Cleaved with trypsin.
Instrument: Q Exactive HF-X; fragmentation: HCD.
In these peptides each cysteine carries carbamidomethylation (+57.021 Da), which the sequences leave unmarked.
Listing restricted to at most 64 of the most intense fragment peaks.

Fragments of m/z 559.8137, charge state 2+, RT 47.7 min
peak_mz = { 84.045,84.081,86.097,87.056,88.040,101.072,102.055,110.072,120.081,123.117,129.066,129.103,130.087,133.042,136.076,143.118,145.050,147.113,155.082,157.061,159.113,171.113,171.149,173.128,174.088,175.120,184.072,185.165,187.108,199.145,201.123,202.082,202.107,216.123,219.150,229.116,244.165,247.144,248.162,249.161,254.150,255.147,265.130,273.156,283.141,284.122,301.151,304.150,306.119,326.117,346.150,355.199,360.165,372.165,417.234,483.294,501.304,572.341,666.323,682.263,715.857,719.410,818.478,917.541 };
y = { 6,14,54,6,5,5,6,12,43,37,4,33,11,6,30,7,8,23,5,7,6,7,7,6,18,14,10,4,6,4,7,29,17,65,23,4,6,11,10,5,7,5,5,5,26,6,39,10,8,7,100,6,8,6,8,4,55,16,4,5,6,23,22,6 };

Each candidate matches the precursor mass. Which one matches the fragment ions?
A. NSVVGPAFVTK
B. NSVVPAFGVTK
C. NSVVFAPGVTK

It's C: NSVVFAPGVTK.

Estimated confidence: very high, 99%
Fragment ions:
84.081 → imm K-NH3
87.056 → a(1)
120.081 → imm F
129.103 → y(1)-H2O
130.087 → y(1)-NH3
147.113 → y(1)
174.088 → a(2)
184.072 → b(2)-H2O
202.082 → b(2)
248.162 → y(2)
254.150 → PGV internal
273.156 → a(3)
283.141 → b(3)-H2O
284.122 → b(3)-NH3
301.151 → b(3)
355.199 → PGVT internal
483.294 → y(5)-H2O
501.304 → y(5)
572.341 → y(6)
719.410 → y(7)
818.478 → y(8)
917.541 → y(9)